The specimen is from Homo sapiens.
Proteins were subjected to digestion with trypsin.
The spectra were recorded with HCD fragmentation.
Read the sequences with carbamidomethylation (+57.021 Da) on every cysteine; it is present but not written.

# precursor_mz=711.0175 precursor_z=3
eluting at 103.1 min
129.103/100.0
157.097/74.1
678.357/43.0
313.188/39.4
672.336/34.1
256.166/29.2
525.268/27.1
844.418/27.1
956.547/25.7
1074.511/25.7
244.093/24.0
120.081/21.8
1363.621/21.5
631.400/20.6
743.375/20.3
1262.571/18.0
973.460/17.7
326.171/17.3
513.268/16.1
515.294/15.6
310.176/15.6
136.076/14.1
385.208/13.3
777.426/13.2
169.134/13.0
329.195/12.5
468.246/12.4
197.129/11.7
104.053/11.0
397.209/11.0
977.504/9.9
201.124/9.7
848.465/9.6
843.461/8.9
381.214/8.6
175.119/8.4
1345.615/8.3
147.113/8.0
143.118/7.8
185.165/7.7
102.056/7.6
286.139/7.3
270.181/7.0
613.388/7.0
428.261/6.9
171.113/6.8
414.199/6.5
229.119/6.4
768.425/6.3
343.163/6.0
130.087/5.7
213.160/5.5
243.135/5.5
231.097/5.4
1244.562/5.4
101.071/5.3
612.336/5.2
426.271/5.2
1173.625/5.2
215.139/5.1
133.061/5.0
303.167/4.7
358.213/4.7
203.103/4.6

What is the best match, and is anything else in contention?
- (carb)-IVGLDQVTGMTETAFGSAYK (0.99)

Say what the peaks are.
129.103 a1; 157.097 b1; 313.188 b3; 672.336 y6; 256.166 b2; 525.268 y5; 844.418 y8; 1074.511 y10; 244.093 int DQ; 120.081 F immonium; 1363.621 y13; 743.375 y7; 1262.571 y12; 973.460 y9; 310.176 y2; 136.076 Y immonium; 385.208 int VGLD; 468.246 y4; 104.053 M immonium; 201.124 int VT; 381.214 y3; 1345.615 y13-H2O; 147.113 y1; 143.118 int GL-CO; 102.056 E immonium; 286.139 int GLD; 270.181 int VGL; 171.113 int GL; 414.199 y8-NH3++; 229.119 int LD; 768.425 b7; 343.163 int DQV; 130.087 y1-NH3; 231.097 int TE; 1244.562 y12-H2O; 101.071 Q immonium; 426.271 b4; 203.103 int TE-CO

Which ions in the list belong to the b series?
b1, b2, b3, b4 and b7.

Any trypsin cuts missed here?
Missed sites: 0.

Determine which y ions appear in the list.
y1, y2, y3, y4, y5, y6, y7, y8, y9, y10, y12 and y13.